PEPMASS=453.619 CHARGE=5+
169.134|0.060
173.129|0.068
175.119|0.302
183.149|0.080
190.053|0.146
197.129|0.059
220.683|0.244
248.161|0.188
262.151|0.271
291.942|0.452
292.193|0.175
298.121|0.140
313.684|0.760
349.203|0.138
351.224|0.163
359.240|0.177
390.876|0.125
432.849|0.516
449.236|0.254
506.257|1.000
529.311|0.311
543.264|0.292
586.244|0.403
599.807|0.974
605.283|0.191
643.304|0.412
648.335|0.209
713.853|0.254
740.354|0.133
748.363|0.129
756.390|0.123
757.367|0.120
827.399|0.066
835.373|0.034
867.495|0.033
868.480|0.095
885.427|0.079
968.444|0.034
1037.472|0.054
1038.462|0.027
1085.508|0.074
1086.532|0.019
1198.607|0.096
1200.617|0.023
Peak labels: y2 +TK 248.161, y4 +SN 449.236, y5 +G 506.257, b9++ 543.264, b10 +I 1198.607, b10++ 599.807, b11++ +P 648.335, b12++ +M 713.853, b13++ +S 757.367, b13-H2O++ 748.363, int PDREEI 740.354
Rank 1: SDKKPDREEIPMSNMGSNTK
Certainty: 0.90
PTMs: none; Molecular formula: C91H154N28O35S2; Calculated mass: 2263.0573 Da; Intensity explained: 38%; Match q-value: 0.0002; Source protein: Catenin delta-1 (Ctnnd1, P30999); Position in protein: 879-898; Observed mass: 2263.059 Da; Order not fixed by the main ion series: S1-E9, N14-M15, S17-N18, T19-K20

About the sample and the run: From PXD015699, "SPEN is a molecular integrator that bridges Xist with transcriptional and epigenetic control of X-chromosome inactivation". Species: Mus musculus. Sample conditions: material: nuclear extract; extract: GFP-trap immunoprecipitate. Proteolysis was carried out with trypsin. Fragment spectra were generated by HCD and measured on Q Exactive HF-X.